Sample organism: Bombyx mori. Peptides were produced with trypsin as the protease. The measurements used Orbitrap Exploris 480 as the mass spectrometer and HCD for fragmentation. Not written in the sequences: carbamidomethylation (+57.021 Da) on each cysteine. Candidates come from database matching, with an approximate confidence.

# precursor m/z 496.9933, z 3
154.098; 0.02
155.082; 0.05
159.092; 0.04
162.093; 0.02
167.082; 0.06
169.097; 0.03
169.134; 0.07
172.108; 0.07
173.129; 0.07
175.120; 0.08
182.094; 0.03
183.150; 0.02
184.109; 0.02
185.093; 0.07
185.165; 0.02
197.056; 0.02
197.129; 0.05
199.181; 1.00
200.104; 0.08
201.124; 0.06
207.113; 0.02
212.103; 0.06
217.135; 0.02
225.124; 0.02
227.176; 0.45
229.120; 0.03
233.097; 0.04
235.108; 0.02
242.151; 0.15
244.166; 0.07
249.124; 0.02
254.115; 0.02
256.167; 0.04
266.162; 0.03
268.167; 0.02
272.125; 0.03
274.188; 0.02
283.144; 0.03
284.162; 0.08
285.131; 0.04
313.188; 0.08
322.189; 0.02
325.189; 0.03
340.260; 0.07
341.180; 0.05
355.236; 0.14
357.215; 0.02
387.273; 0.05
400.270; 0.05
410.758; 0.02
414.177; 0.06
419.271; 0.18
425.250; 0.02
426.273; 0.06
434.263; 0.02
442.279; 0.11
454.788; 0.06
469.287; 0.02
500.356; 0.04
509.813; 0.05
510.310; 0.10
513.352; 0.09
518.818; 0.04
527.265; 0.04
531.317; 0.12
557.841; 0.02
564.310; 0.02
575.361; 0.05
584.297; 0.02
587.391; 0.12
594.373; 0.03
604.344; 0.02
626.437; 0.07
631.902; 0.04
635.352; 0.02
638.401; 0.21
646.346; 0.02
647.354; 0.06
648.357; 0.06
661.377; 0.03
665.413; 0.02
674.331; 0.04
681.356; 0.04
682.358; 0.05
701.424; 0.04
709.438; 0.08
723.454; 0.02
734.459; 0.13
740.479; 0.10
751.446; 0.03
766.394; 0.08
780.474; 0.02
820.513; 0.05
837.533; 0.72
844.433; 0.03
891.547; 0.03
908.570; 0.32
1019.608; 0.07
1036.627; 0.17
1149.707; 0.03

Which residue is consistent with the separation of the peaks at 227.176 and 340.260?
Gap 113.084: leucine or isoleucine (L/I), residue mass 113.084.

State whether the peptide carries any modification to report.
None to report.

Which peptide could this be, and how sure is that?
IILLQAPNLLRPK
Est. probability: 0.99

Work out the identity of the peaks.
169.097: internal-AP
172.108: internal-QA-CO
184.109: internal-PN-CO
199.181: a2
200.104: internal-QA
212.103: internal-PN
227.176: b2
242.151: internal-LQ
244.166: y2
313.188: internal-LQA
325.189: internal-PNL
340.260: b3
355.236: internal-LLQ
400.270: y3
410.758: y7-NH3^2
419.271: y7^2
426.273: internal-LLQA
454.788: y8^2
513.352: y4
518.818: y9^2
575.361: y10^2
594.373: internal-PNLLR
626.437: y5
631.902: y11^2
723.454: y6-NH3
740.479: y6
820.513: y7-NH3
837.533: y7
891.547: y8-NH3
908.570: y8
1019.608: y9-NH3
1036.627: y9
1149.707: y10
Likely co-fragmented peptide: FHELFIGLPSSIK, 3+, precursor 496.61. Ions: b3 414.177, y4 434.263, b4 527.265, y5 531.317, b5 674.331, y7 701.424, b7 844.433